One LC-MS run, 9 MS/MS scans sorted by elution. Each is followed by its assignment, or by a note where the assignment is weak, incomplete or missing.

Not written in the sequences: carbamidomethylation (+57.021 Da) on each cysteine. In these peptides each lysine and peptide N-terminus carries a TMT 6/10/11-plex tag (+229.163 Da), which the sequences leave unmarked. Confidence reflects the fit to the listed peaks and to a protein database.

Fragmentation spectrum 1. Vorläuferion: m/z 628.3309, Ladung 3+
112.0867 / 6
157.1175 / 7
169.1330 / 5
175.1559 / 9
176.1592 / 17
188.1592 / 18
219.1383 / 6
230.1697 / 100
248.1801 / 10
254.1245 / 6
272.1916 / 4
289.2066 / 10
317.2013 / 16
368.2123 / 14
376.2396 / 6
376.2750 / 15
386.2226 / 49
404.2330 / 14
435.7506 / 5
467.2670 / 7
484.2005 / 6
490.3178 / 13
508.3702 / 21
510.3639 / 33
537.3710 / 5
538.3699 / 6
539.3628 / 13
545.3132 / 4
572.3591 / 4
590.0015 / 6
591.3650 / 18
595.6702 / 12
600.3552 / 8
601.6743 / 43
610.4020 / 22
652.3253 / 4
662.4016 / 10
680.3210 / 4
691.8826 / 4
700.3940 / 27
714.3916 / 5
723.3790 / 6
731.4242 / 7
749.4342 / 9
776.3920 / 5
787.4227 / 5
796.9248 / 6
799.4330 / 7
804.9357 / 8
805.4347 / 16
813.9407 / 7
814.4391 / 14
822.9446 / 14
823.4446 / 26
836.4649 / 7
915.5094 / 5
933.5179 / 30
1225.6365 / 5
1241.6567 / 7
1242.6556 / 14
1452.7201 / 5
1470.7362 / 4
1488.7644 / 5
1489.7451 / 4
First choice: SS[Phospho]PVNRPSSATNK (90%) or SSPVNRPS[Phospho]SATNK (5%)
Mass error: -0.4 ppm
Explained intensity: 45%
Bonds covered: 11 of 12
Observed mass: 1881.971 Da
Residues the ladder does not order: P3-V4
Annotation (first sequence):
112.0867 / 6 R-NH3 immonium
157.1175 / 7 n/a
169.1330 / 5 n/a
175.1559 / 9 n/a
176.1592 / 17 n/a
188.1592 / 18 n/a
219.1383 / 6 n/a
230.1697 / 100 intact tag
248.1801 / 10 n/a
254.1245 / 6 n/a
272.1916 / 4 n/a
289.2066 / 10 a1
317.2013 / 16 b1
368.2123 / 14 n/a
376.2396 / 6 n/a
376.2750 / 15 y1
386.2226 / 49 b2-H3PO4
404.2330 / 14 n/a
435.7506 / 5 n/a
467.2670 / 7 y7²⁺
484.2005 / 6 b2
490.3178 / 13 y2
508.3702 / 21 n/a
510.3639 / 33 n/a
537.3710 / 5 n/a
538.3699 / 6 n/a
539.3628 / 13 n/a
545.3132 / 4 y8²⁺
572.3591 / 4 n/a
590.0015 / 6 n/a
591.3650 / 18 y3
595.6702 / 12 parent-H3PO4³⁺
600.3552 / 8 n/a
601.6743 / 43 n/a
610.4020 / 22 n/a
652.3253 / 4 a4
662.4016 / 10 y4
680.3210 / 4 b4
691.8826 / 4 y11-NH3²⁺
700.3940 / 27 y11²⁺
714.3916 / 5 n/a
723.3790 / 6 n/a
731.4242 / 7 y5-H2O
749.4342 / 9 y5
776.3920 / 5 n/a
787.4227 / 5 n/a
796.9248 / 6 n/a
799.4330 / 7 n/a
804.9357 / 8 n/a
805.4347 / 16 n/a
813.9407 / 7 n/a
814.4391 / 14 n/a
822.9446 / 14 n/a
823.4446 / 26 n/a
836.4649 / 7 y6
915.5094 / 5 y7-H2O
933.5179 / 30 y7
1225.6365 / 5 n/a
1241.6567 / 7 n/a
1242.6556 / 14 n/a
1452.7201 / 5 n/a
1470.7362 / 4 n/a
1488.7644 / 5 n/a
1489.7451 / 4 n/a

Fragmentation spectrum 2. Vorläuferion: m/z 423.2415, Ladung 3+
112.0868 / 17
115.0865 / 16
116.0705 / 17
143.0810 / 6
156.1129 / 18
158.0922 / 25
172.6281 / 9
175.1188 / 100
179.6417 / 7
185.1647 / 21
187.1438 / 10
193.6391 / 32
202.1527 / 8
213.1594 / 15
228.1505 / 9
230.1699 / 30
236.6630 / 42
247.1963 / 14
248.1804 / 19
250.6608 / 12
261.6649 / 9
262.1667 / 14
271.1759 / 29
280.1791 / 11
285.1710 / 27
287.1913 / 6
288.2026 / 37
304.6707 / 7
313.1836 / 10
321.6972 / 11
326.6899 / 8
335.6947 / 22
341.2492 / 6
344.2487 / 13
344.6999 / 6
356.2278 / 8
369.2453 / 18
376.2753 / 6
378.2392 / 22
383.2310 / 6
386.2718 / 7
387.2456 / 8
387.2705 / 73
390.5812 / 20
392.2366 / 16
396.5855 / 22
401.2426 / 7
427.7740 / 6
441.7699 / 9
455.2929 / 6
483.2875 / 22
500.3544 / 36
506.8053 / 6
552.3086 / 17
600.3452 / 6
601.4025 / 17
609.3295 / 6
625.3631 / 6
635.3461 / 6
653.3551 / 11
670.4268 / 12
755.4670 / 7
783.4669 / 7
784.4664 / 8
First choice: RNS[Phospho]TIVLR (99%)
Mass error: +1.1 ppm
Explained intensity: 57%
Bonds covered: 7 of 7
Observed mass: 1266.703 Da
Residues the ladder does not order: none
Annotation:
112.0868 / 17 R-NH3 immonium
115.0865 / 16 n/a
116.0705 / 17 n/a
143.0810 / 6 n/a
156.1129 / 18 n/a
158.0922 / 25 y1-NH3
172.6281 / 9 n/a
175.1188 / 100 y1
179.6417 / 7 n/a
185.1647 / 21 int IV-CO
187.1438 / 10 n/a
193.6391 / 32 b1²⁺
202.1527 / 8 n/a
213.1594 / 15 int IV
228.1505 / 9 n/a
230.1699 / 30 intact tag
236.6630 / 42 n/a
247.1963 / 14 n/a
248.1804 / 19 n/a
250.6608 / 12 b2²⁺
261.6649 / 9 n/a
262.1667 / 14 n/a
271.1759 / 29 y2-NH3
280.1791 / 11 n/a
285.1710 / 27 b3-H3PO4²⁺
287.1913 / 6 n/a
288.2026 / 37 y2
304.6707 / 7 n/a
313.1836 / 10 n/a
321.6972 / 11 n/a
326.6899 / 8 n/a
335.6947 / 22 b4-H3PO4²⁺
341.2492 / 6 n/a
344.2487 / 13 n/a
344.6999 / 6 n/a
356.2278 / 8 n/a
369.2453 / 18 n/a
376.2753 / 6 n/a
378.2392 / 22 n/a
383.2310 / 6 n/a
386.2718 / 7 b1
387.2456 / 8 n/a
387.2705 / 73 y3
390.5812 / 20 parent-H3PO4³⁺
392.2366 / 16 b5-H3PO4²⁺
396.5855 / 22 n/a
401.2426 / 7 n/a
427.7740 / 6 n/a
441.7699 / 9 b6-H3PO4²⁺
455.2929 / 6 n/a
483.2875 / 22 b2-NH3
500.3544 / 36 y4
506.8053 / 6 n/a
552.3086 / 17 n/a
600.3452 / 6 n/a
601.4025 / 17 y5
609.3295 / 6 n/a
625.3631 / 6 n/a
635.3461 / 6 n/a
653.3551 / 11 n/a
670.4268 / 12 y6-H3PO4
755.4670 / 7 n/a
783.4669 / 7 b5-H3PO4
784.4664 / 8 y7-H3PO4

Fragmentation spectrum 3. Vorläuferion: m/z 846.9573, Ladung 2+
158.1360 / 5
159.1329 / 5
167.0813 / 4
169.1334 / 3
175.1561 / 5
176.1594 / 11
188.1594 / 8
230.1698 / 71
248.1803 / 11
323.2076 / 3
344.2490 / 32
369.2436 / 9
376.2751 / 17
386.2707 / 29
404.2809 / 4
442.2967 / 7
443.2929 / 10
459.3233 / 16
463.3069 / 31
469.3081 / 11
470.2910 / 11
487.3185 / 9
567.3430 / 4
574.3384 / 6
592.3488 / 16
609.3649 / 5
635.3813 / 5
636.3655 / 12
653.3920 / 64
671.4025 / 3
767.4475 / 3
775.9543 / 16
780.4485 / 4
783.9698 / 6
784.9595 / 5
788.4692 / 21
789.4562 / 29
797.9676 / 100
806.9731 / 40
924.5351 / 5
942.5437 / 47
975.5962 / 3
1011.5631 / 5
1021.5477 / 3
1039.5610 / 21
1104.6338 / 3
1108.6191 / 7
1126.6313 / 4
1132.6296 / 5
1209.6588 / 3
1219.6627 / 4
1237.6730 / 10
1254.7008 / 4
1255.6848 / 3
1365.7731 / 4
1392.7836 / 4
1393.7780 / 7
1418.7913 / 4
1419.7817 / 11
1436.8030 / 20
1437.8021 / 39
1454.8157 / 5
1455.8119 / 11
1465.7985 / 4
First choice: RTPS[Phospho]PGPVESK (99%)
Mass error: -0.8 ppm
Explained intensity: 54%
Bonds covered: 7 of 10
Observed mass: 1691.900 Da
Residues the ladder does not order: P3-S4, P5-G6, P7-V8
Annotation:
158.1360 / 5 n/a
159.1329 / 5 n/a
167.0813 / 4 n/a
169.1334 / 3 n/a
175.1561 / 5 n/a
176.1594 / 11 n/a
188.1594 / 8 n/a
230.1698 / 71 intact tag
248.1803 / 11 n/a
323.2076 / 3 n/a
344.2490 / 32 n/a
369.2436 / 9 n/a
376.2751 / 17 y1
386.2707 / 29 b1
404.2809 / 4 n/a
442.2967 / 7 n/a
443.2929 / 10 n/a
459.3233 / 16 a2
463.3069 / 31 y2
469.3081 / 11 b2-H2O
470.2910 / 11 b2-NH3
487.3185 / 9 b2
567.3430 / 4 b3-NH3
574.3384 / 6 y3-H2O
592.3488 / 16 y3
609.3649 / 5 n/a
635.3813 / 5 n/a
636.3655 / 12 n/a
653.3920 / 64 b4-H3PO4
671.4025 / 3 n/a
767.4475 / 3 n/a
775.9543 / 16 n/a
780.4485 / 4 n/a
783.9698 / 6 n/a
784.9595 / 5 n/a
788.4692 / 21 y5
789.4562 / 29 n/a
797.9676 / 100 parent-H3PO4²⁺
806.9731 / 40 n/a
924.5351 / 5 y7-H2O
942.5437 / 47 y7
975.5962 / 3 n/a
1011.5631 / 5 y8-H3PO4
1021.5477 / 3 n/a
1039.5610 / 21 n/a
1104.6338 / 3 n/a
1108.6191 / 7 y9-H3PO4
1126.6313 / 4 n/a
1132.6296 / 5 b9-H3PO4
1209.6588 / 3 y10-H3PO4
1219.6627 / 4 b10-H3PO4
1237.6730 / 10 n/a
1254.7008 / 4 n/a
1255.6848 / 3 n/a
1365.7731 / 4 n/a
1392.7836 / 4 n/a
1393.7780 / 7 n/a
1418.7913 / 4 n/a
1419.7817 / 11 n/a
1436.8030 / 20 n/a
1437.8021 / 39 n/a
1454.8157 / 5 n/a
1455.8119 / 11 n/a
1465.7985 / 4 n/a

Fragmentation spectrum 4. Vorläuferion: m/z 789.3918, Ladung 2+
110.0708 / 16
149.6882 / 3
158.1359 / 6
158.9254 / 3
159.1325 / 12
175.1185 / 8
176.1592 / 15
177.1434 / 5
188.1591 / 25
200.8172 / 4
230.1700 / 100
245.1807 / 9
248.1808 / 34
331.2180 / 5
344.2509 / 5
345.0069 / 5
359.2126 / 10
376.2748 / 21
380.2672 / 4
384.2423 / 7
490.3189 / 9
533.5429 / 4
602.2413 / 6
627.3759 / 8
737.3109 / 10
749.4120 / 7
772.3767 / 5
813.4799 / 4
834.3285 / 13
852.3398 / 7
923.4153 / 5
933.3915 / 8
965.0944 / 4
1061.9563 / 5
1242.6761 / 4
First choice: EY[Phospho]YSVHNK (95%)
Mass error: -0.1 ppm
Explained intensity: 55%
Bonds covered: 7 of 7
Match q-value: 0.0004
Observed mass: 1576.769 Da
Residues the ladder does not order: none
Annotation:
110.0708 / 16 H immonium
149.6882 / 3 n/a
158.1359 / 6 n/a
158.9254 / 3 n/a
159.1325 / 12 n/a
175.1185 / 8 n/a
176.1592 / 15 n/a
177.1434 / 5 n/a
188.1591 / 25 n/a
200.8172 / 4 n/a
230.1700 / 100 intact tag
245.1807 / 9 n/a
248.1808 / 34 n/a
331.2180 / 5 a1
344.2509 / 5 n/a
345.0069 / 5 n/a
359.2126 / 10 b1
376.2748 / 21 y1
380.2672 / 4 n/a
384.2423 / 7 n/a
490.3189 / 9 y2
533.5429 / 4 n/a
602.2413 / 6 b2
627.3759 / 8 y3
737.3109 / 10 a3
749.4120 / 7 n/a
772.3767 / 5 n/a
813.4799 / 4 y5
834.3285 / 13 b4-H2O
852.3398 / 7 b4
923.4153 / 5 n/a
933.3915 / 8 b5-H2O
965.0944 / 4 n/a
1061.9563 / 5 n/a
1242.6761 / 4 n/a

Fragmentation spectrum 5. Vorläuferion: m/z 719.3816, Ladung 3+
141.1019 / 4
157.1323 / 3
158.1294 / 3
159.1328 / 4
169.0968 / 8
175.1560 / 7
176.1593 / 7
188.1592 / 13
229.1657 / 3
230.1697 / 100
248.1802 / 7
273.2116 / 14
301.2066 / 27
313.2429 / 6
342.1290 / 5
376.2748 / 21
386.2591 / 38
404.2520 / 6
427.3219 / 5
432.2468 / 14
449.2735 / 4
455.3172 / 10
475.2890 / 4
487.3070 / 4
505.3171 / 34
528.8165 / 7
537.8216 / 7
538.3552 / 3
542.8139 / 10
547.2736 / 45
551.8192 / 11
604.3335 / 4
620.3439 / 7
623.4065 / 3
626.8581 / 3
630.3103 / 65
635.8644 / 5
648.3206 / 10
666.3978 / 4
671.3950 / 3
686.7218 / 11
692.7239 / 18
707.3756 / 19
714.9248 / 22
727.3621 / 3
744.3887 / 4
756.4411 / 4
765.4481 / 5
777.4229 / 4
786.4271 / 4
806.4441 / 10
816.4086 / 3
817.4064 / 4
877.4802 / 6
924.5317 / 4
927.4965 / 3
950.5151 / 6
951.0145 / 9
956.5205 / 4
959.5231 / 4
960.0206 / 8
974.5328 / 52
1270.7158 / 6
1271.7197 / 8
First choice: AMDT[Phospho]PKPAVSDEK (99%)
Mass error: +1.2 ppm
Explained intensity: 69%
Bonds covered: 12 of 12
Observed mass: 2155.123 Da
Residues the ladder does not order: none
Annotation:
141.1019 / 4 int PA-CO
157.1323 / 3 n/a
158.1294 / 3 n/a
159.1328 / 4 n/a
169.0968 / 8 int PA
175.1560 / 7 n/a
176.1593 / 7 n/a
188.1592 / 13 n/a
229.1657 / 3 n/a
230.1697 / 100 intact tag
248.1802 / 7 n/a
273.2116 / 14 a1
301.2066 / 27 b1
313.2429 / 6 n/a
342.1290 / 5 n/a
376.2748 / 21 y1
386.2591 / 38 n/a
404.2520 / 6 a2
427.3219 / 5 int PK-CO
432.2468 / 14 b2
449.2735 / 4 n/a
455.3172 / 10 int PK
475.2890 / 4 n/a
487.3070 / 4 y2-H2O
505.3171 / 34 y2
528.8165 / 7 n/a
537.8216 / 7 n/a
538.3552 / 3 n/a
542.8139 / 10 b6-H3PO4²⁺
547.2736 / 45 b3
551.8192 / 11 n/a
604.3335 / 4 n/a
620.3439 / 7 y3
623.4065 / 3 int PKPA
626.8581 / 3 b8-H3PO4²⁺
630.3103 / 65 b4-H3PO4
635.8644 / 5 n/a
648.3206 / 10 n/a
666.3978 / 4 y8²⁺
671.3950 / 3 n/a
686.7218 / 11 parent-H3PO4³⁺
692.7239 / 18 n/a
707.3756 / 19 y4
714.9248 / 22 y9²⁺
727.3621 / 3 b5-H3PO4
744.3887 / 4 n/a
756.4411 / 4 y10-H3PO4²⁺
765.4481 / 5 n/a
777.4229 / 4 b11-H3PO4²⁺
786.4271 / 4 n/a
806.4441 / 10 y5
816.4086 / 3 n/a
817.4064 / 4 b11-H2O²⁺
877.4802 / 6 y6
924.5317 / 4 n/a
927.4965 / 3 n/a
950.5151 / 6 n/a
951.0145 / 9 n/a
956.5205 / 4 y7-H2O
959.5231 / 4 n/a
960.0206 / 8 n/a
974.5328 / 52 y7
1270.7158 / 6 n/a
1271.7197 / 8 n/a

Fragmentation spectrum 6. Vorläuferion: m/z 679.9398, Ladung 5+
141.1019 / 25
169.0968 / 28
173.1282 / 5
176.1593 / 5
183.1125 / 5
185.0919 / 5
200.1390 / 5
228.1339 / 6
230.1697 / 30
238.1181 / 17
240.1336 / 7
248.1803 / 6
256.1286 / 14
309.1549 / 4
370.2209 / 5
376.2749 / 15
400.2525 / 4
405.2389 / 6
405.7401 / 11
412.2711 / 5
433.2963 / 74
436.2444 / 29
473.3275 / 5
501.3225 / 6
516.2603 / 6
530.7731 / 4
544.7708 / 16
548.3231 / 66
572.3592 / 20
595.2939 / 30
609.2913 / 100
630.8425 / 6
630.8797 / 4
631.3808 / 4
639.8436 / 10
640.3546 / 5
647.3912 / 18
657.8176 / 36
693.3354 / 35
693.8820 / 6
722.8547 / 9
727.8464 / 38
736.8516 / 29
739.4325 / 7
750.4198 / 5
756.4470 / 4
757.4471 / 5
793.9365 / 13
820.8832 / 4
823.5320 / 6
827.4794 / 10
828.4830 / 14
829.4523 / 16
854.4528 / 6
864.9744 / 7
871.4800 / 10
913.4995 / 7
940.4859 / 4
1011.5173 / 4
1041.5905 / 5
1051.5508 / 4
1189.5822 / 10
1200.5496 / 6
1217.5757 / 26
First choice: LREQDCGEPASPAASIS[Phospho]RLSGEQVDGK (50%) or LREQDCGEPASPAASISRLS[Phospho]GEQVDGK (45%)
Observed mass: 3394.663 Da
Annotation (first sequence):
141.1019 / 25 int PA-CO
169.0968 / 28 int PA
173.1282 / 5 n/a
176.1593 / 5 n/a
183.1125 / 5 n/a
185.0919 / 5 int SP
200.1390 / 5 int QV-CO
228.1339 / 6 int QV
230.1697 / 30 intact tag
238.1181 / 17 int PAS-H2O
240.1336 / 7 int PAA
248.1803 / 6 n/a
256.1286 / 14 int PAS
309.1549 / 4 n/a
370.2209 / 5 b4-NH3²⁺
376.2749 / 15 y1
400.2525 / 4 n/a
405.2389 / 6 n/a
405.7401 / 11 n/a
412.2711 / 5 n/a
433.2963 / 74 y2
436.2444 / 29 b5²⁺
473.3275 / 5 n/a
501.3225 / 6 n/a
516.2603 / 6 b6²⁺
530.7731 / 4 n/a
544.7708 / 16 b7²⁺
548.3231 / 66 y3
572.3592 / 20 n/a
595.2939 / 30 n/a
609.2913 / 100 b8²⁺
630.8425 / 6 n/a
630.8797 / 4 n/a
631.3808 / 4 n/a
639.8436 / 10 n/a
640.3546 / 5 n/a
647.3912 / 18 y4
657.8176 / 36 b9²⁺
693.3354 / 35 b10²⁺
693.8820 / 6 y11-H3PO4²⁺
722.8547 / 9 n/a
727.8464 / 38 b11-H2O²⁺
736.8516 / 29 b11²⁺
739.4325 / 7 b4-NH3
750.4198 / 5 y12-H3PO4²⁺
756.4470 / 4 n/a
757.4471 / 5 n/a
793.9365 / 13 y13-H3PO4²⁺
820.8832 / 4 n/a
823.5320 / 6 n/a
827.4794 / 10 n/a
828.4830 / 14 n/a
829.4523 / 16 y14-H3PO4²⁺
854.4528 / 6 b5-NH3
864.9744 / 7 y15-H3PO4²⁺
871.4800 / 10 b5
913.4995 / 7 y16-H3PO4²⁺
940.4859 / 4 n/a
1011.5173 / 4 n/a
1041.5905 / 5 n/a
1051.5508 / 4 n/a
1189.5822 / 10 a8
1200.5496 / 6 b8-NH3
1217.5757 / 26 b8

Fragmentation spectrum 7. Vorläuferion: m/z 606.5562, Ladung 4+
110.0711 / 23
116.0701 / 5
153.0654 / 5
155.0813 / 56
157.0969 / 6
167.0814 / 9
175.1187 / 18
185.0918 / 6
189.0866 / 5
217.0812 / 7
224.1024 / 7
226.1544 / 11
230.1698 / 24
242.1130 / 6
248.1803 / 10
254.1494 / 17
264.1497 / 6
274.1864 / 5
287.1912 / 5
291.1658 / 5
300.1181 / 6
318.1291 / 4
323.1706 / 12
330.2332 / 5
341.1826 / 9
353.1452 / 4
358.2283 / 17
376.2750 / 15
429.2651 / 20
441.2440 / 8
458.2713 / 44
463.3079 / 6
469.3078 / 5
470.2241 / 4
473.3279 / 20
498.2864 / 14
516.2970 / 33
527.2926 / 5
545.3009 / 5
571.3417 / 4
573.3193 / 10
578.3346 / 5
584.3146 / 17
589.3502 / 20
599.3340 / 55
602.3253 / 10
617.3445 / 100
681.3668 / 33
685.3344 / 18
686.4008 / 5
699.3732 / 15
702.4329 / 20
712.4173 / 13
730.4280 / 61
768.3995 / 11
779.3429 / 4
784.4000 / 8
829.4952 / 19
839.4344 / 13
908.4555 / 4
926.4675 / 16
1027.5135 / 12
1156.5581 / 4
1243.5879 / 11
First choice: GAASTLVPGVSETSASPGS[Phospho]PSVR (80%) or GAASTLVPGVSETSAS[Phospho]PGSPSVR (20%)
Observed mass: 2422.196 Da
Annotation (first sequence):
110.0711 / 23 n/a
116.0701 / 5 n/a
153.0654 / 5 n/a
155.0813 / 56 int PG
157.0969 / 6 int GV
167.0814 / 9 int SP-H2O
175.1187 / 18 y1
185.0918 / 6 int SP
189.0866 / 5 int ST
217.0812 / 7 int SE
224.1024 / 7 int SPG-H2O
226.1544 / 11 n/a
230.1698 / 24 intact tag
242.1130 / 6 int SPG
248.1803 / 10 n/a
254.1494 / 17 int VPG
264.1497 / 6 y5-H3PO4²⁺
274.1864 / 5 y2
287.1912 / 5 b1
291.1658 / 5 n/a
300.1181 / 6 int SET-H2O
318.1291 / 4 int SET
323.1706 / 12 n/a
330.2332 / 5 a2
341.1826 / 9 int PGVS
353.1452 / 4 n/a
358.2283 / 17 b2
376.2750 / 15 n/a
429.2651 / 20 b3
441.2440 / 8 y4-NH3
458.2713 / 44 y4
463.3079 / 6 n/a
469.3078 / 5 n/a
470.2241 / 4 int PGVSE
473.3279 / 20 n/a
498.2864 / 14 b4-H2O
516.2970 / 33 b4
527.2926 / 5 y5-H3PO4
545.3009 / 5 n/a
571.3417 / 4 n/a
573.3193 / 10 n/a
578.3346 / 5 n/a
584.3146 / 17 y6-H3PO4
589.3502 / 20 a5
599.3340 / 55 b5-H2O
602.3253 / 10 n/a
617.3445 / 100 b5
681.3668 / 33 y7-H3PO4
685.3344 / 18 n/a
686.4008 / 5 n/a
699.3732 / 15 n/a
702.4329 / 20 a6
712.4173 / 13 b6-H2O
730.4280 / 61 b6
768.3995 / 11 y8-H3PO4
779.3429 / 4 y7
784.4000 / 8 n/a
829.4952 / 19 b7
839.4344 / 13 y9-H3PO4
908.4555 / 4 n/a
926.4675 / 16 y10-H3PO4
1027.5135 / 12 y11-H3PO4
1156.5581 / 4 y12-H3PO4
1243.5879 / 11 y13-H3PO4

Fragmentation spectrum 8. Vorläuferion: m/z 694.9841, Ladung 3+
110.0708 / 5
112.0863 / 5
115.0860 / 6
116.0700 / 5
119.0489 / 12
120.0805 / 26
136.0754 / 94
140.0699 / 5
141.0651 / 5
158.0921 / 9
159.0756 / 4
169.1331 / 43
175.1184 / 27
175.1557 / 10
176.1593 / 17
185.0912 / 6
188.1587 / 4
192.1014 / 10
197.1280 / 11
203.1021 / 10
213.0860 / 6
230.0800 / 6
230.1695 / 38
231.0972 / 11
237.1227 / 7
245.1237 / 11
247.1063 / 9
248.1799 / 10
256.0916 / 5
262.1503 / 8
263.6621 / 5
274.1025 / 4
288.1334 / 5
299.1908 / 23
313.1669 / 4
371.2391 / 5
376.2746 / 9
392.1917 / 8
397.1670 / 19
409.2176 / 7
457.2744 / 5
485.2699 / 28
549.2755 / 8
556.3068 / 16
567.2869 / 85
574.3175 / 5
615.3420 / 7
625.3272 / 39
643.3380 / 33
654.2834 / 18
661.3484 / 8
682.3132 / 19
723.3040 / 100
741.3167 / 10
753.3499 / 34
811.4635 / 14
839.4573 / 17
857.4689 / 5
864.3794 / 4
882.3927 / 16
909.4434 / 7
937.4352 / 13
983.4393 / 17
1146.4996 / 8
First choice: S[Phospho]WASPVYTEADGTFSR (99%)
Mass error: +0.3 ppm
Explained intensity: 77%
Bonds covered: 12 of 15
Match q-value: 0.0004
Observed mass: 2081.930 Da
Residues the ladder does not order: W2-A3, P5-V6, G12-T13
Annotation:
110.0708 / 5 n/a
112.0863 / 5 R-NH3 immonium
115.0860 / 6 n/a
116.0700 / 5 n/a
119.0489 / 12 n/a
120.0805 / 26 F immonium
136.0754 / 94 Y immonium
140.0699 / 5 n/a
141.0651 / 5 int AS-H2O
158.0921 / 9 y1-NH3
159.0756 / 4 int AS
169.1331 / 43 int PV-CO
175.1184 / 27 y1
175.1557 / 10 n/a
176.1593 / 17 n/a
185.0912 / 6 int SP
188.1587 / 4 n/a
192.1014 / 10 n/a
197.1280 / 11 int PV
203.1021 / 10 int TE-CO
213.0860 / 6 int TE-H2O
230.0800 / 6 n/a
230.1695 / 38 intact tag
231.0972 / 11 int TE
237.1227 / 7 n/a
245.1237 / 11 y2-NH3
247.1063 / 9 n/a
248.1799 / 10 n/a
256.0916 / 5 int DGT-H2O
262.1503 / 8 y2
263.6621 / 5 n/a
274.1025 / 4 int DGT
288.1334 / 5 n/a
299.1908 / 23 n/a
313.1669 / 4 n/a
371.2391 / 5 n/a
376.2746 / 9 n/a
392.1917 / 8 y3-NH3
397.1670 / 19 b1
409.2176 / 7 y3
457.2744 / 5 n/a
485.2699 / 28 b2-H3PO4
549.2755 / 8 y5-H2O
556.3068 / 16 b3-H3PO4
567.2869 / 85 y5
574.3175 / 5 n/a
615.3420 / 7 n/a
625.3272 / 39 n/a
643.3380 / 33 b4-H3PO4
654.2834 / 18 b3
661.3484 / 8 n/a
682.3132 / 19 y6
723.3040 / 100 b4-H2O
741.3167 / 10 b4
753.3499 / 34 y7
811.4635 / 14 n/a
839.4573 / 17 b6-H3PO4
857.4689 / 5 n/a
864.3794 / 4 y8-H2O
882.3927 / 16 y8
909.4434 / 7 a6
937.4352 / 13 b6
983.4393 / 17 y9
1146.4996 / 8 y10

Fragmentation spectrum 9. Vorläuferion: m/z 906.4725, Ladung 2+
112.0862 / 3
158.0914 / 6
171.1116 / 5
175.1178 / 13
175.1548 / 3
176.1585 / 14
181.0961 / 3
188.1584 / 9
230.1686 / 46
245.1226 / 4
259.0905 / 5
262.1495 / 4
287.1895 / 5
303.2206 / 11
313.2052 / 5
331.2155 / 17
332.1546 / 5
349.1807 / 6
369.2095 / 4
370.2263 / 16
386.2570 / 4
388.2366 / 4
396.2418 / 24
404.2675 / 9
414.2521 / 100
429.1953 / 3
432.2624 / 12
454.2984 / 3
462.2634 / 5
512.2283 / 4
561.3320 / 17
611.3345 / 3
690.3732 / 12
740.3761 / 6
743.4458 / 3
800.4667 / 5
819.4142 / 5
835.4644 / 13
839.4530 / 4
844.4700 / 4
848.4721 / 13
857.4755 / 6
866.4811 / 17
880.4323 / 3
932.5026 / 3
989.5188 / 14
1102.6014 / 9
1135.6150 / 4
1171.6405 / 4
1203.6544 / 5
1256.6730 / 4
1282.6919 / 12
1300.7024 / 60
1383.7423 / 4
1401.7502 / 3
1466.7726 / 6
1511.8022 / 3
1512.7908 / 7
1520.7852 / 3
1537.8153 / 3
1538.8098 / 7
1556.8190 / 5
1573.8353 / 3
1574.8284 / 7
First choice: TT[Phospho]PTLGLEEVLSSR (95%)
Mass error: +1.3 ppm
Explained intensity: 63%
Bonds covered: 13 of 13
Observed mass: 1810.930 Da
Residues the ladder does not order: none
Annotation:
112.0862 / 3 R-NH3 immonium
158.0914 / 6 y1-NH3
171.1116 / 5 int LG
175.1178 / 13 y1
175.1548 / 3 n/a
176.1585 / 14 n/a
181.0961 / 3 n/a
188.1584 / 9 n/a
230.1686 / 46 intact tag
245.1226 / 4 y2-NH3
259.0905 / 5 int EE
262.1495 / 4 y2
287.1895 / 5 n/a
303.2206 / 11 a1
313.2052 / 5 n/a
331.2155 / 17 b1
332.1546 / 5 y3-NH3
349.1807 / 6 y3
369.2095 / 4 int PTLG
370.2263 / 16 n/a
386.2570 / 4 n/a
388.2366 / 4 n/a
396.2418 / 24 n/a
404.2675 / 9 n/a
414.2521 / 100 b2-H3PO4
429.1953 / 3 int GLEE
432.2624 / 12 n/a
454.2984 / 3 n/a
462.2634 / 5 y4
512.2283 / 4 b2
561.3320 / 17 y5
611.3345 / 3 int PTLGLE
690.3732 / 12 y6
740.3761 / 6 n/a
743.4458 / 3 n/a
800.4667 / 5 n/a
819.4142 / 5 y7
835.4644 / 13 n/a
839.4530 / 4 n/a
844.4700 / 4 n/a
848.4721 / 13 n/a
857.4755 / 6 parent-H3PO4²⁺
866.4811 / 17 n/a
880.4323 / 3 b6
932.5026 / 3 y8
989.5188 / 14 y9
1102.6014 / 9 y10
1135.6150 / 4 n/a
1171.6405 / 4 n/a
1203.6544 / 5 y11
1256.6730 / 4 n/a
1282.6919 / 12 y12-H2O
1300.7024 / 60 y12
1383.7423 / 4 y13-H3PO4
1401.7502 / 3 n/a
1466.7726 / 6 n/a
1511.8022 / 3 n/a
1512.7908 / 7 n/a
1520.7852 / 3 n/a
1537.8153 / 3 n/a
1538.8098 / 7 n/a
1556.8190 / 5 n/a
1573.8353 / 3 n/a
1574.8284 / 7 n/a

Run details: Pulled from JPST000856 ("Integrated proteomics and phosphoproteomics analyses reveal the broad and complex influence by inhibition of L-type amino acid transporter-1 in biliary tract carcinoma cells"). Organism of origin: Homo sapiens. Conditions of this sample: strain: KKU-213; material: biliary tract cancer cells; extract: IMAC phosphopeptide enrichment. Protein digestion was performed with trypsin. Measured on Q Exactive.